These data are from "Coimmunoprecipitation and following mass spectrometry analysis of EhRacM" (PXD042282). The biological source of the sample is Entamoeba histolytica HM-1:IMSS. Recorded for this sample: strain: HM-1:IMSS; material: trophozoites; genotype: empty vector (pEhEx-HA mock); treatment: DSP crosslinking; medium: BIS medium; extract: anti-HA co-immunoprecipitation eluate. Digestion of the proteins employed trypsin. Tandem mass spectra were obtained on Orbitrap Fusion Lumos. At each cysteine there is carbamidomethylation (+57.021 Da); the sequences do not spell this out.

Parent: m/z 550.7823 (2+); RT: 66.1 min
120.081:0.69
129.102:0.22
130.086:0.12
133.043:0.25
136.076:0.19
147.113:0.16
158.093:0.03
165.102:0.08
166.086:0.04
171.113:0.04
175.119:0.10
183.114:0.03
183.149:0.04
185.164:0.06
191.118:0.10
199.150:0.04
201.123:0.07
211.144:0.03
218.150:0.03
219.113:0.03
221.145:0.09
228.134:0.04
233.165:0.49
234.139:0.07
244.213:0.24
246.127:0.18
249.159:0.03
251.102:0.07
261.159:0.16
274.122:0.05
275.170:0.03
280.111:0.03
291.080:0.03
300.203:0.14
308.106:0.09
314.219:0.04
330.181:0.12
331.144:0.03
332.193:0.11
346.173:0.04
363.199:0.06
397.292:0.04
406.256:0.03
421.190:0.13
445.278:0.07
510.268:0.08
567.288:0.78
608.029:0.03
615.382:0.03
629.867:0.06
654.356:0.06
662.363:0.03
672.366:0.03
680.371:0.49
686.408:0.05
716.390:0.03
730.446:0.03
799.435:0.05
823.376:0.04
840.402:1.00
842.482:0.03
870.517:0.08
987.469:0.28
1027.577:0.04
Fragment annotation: y1 = 175.119 | y3 = 363.199 | y4 = 510.268 | y5 = 567.288 | y6 = 680.371 | y7 = 840.402 | y8 = 987.469 | b2 = 261.159 | b3 = 421.190 | y1-NH3 = 158.093 | y3-NH3 = 346.173 | y6-H2O = 662.363 | y7-NH3 = 823.376 | a2 = 233.165 | IG internal = 171.113 | CI-CO internal = 246.127 | CI internal = 274.122 | FC-CO internal = 280.111 | FC internal = 308.106 | CIG internal = 331.144 | imm F = 120.081 | imm C(cam) = 133.043
Interpretation: IFCIGFTSR
Match confidence: 99%
Mods: only the fixed ones; Chemical formula: C50H77N13O13S; Bond coverage: 7 of 8; Measured neutral mass: 1099.550 Da; Residues whose order the peaks leave open: T7-S8